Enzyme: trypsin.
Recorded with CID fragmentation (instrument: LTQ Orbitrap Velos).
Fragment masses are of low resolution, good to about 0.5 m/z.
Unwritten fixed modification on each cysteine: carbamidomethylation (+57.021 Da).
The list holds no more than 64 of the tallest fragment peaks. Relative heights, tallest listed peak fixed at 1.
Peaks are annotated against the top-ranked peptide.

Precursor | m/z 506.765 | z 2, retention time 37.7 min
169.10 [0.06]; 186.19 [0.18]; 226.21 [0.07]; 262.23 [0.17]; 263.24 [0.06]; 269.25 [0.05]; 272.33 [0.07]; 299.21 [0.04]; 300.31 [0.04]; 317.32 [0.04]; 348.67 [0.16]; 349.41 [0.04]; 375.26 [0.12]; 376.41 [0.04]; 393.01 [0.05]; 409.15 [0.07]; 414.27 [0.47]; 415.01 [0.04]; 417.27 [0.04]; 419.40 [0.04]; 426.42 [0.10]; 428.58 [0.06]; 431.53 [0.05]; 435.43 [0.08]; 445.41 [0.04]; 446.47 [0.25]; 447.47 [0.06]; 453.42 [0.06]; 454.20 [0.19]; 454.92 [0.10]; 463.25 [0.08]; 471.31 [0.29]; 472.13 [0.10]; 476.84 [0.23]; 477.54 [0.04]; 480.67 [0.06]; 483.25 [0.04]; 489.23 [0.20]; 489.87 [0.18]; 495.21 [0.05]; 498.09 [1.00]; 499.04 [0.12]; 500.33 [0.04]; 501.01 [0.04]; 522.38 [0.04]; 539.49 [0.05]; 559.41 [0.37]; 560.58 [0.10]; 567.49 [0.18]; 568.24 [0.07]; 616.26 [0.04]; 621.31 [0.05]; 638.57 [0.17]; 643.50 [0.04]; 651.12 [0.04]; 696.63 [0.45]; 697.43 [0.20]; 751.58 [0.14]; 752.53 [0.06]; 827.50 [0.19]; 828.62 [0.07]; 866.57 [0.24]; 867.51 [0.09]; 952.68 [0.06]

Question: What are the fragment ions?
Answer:
- 262.23: y2 +DK
- 375.26: y3 +I
- 446.47: y4 +A
- 559.41: y5 +L
- 696.63: y6 +H
- 827.50: y7 +M
- 414.27: y7 2+
- 471.31: y8 2+ +N
- 186.19: b2 +AN
- 317.32: b3 +M
- 454.20: b4 +H
- 567.49: b5 +L
- 638.57: b6 +A
- 751.58: b7 +I
- 866.57: b8 +D
- 169.10: b2-NH3
- 299.21: b3-H2O
- 621.31: b6-NH3
- 498.09: prec-H2O 2+
- 376.41: y3 isotope
- 447.47: y4 isotope
- 560.58: y5 isotope
- 697.43: y6 isotope
- 752.53: b7 isotope
- 828.62: y7 isotope
- 867.51: b8 isotope

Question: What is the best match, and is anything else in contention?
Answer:
  ANMHLAIDK (confident)